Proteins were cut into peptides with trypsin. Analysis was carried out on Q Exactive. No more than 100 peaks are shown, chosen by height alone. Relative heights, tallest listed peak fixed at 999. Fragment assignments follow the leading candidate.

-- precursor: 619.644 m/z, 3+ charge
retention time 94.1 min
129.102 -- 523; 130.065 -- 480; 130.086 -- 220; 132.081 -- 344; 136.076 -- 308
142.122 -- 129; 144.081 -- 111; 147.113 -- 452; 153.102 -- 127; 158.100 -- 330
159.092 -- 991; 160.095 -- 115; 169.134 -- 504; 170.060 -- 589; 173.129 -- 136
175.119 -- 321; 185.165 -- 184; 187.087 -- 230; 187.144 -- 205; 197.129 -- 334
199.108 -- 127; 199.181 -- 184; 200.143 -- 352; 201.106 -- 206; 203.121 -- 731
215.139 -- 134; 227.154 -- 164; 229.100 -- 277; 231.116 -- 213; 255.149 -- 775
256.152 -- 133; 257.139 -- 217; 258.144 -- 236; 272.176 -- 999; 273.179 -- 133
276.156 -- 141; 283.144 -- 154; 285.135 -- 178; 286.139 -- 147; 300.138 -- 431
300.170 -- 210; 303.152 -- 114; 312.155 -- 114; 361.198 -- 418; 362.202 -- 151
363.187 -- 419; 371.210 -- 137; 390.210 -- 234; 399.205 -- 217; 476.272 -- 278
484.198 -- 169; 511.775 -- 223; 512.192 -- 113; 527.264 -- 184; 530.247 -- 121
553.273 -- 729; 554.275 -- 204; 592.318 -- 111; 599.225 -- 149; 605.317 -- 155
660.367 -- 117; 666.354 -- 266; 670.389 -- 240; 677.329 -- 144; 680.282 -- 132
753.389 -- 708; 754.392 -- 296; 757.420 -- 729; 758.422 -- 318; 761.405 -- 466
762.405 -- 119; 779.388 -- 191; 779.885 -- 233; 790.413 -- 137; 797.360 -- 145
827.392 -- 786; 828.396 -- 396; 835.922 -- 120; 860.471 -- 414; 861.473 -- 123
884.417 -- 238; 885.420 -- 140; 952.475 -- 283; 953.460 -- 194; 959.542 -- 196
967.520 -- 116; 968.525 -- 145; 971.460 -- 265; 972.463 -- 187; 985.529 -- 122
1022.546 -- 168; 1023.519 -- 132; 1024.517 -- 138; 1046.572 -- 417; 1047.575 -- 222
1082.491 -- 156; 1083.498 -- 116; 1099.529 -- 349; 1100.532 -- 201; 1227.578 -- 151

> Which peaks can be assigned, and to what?
y1+ +K 147.11, y2+ +E 276.16, y3+ +S 363.19, y4+ +I 476.27, y5+ +E 605.32, y7+ +GV 761.41, y8+ +V 860.47, y9+ +V 959.54, y10+ +S 1046.57, y11++ +H 592.32, y15++ 779.39, y16++ +L 835.92, b2+ +WL 300.17, b3+ +A 371.21, y1-H2O+ 129.10, y1-NH3+ 130.09, y2-H2O+ 258.14, a2+ 272.18, int GVE 286.14, Imm-W 159.09, Imm-W isotope 160.10, a2+ isotope 273.18, y7+ isotope 762.41, y15++ isotope 779.89, y8+ isotope 861.47, y10+ isotope 1047.58

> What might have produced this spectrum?
WLADMGHSVVGVEISEK
ID confidence: firm, 99%

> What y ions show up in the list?
y1, y2, y3, y4, y5, y7, y8, y9, y10, y11, y15 and y16.